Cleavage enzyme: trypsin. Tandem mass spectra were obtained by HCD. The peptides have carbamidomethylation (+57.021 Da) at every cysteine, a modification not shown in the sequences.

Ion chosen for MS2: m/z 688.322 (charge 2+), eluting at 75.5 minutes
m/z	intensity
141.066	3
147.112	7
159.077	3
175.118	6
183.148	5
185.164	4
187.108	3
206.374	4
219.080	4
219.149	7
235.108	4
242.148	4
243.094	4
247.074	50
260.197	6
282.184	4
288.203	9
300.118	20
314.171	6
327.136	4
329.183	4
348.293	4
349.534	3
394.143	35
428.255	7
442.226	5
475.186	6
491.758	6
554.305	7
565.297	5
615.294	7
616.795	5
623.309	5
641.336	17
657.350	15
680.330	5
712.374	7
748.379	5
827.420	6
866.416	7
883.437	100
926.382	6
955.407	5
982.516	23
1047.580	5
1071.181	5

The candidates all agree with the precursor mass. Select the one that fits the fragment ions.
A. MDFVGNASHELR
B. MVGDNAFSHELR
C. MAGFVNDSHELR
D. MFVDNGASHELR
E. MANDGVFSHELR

A, which is MDFVGNASHELR. Matching the b and y ions to the spectrum gives 12 for A, 4 for B, 4 for C, 7 for D and 4 for E.

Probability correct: 99%
Fragment annotation:
int AS-H2O	141.066
int AS	159.077
y1	175.118
a2	219.080
b2	247.074
y2	288.203
b3	394.143
y8++	442.226
y9++	491.758
y4	554.305
y10++	565.297
y5	641.336
y6	712.374
y8-NH3	866.416
y8	883.437
y9	982.516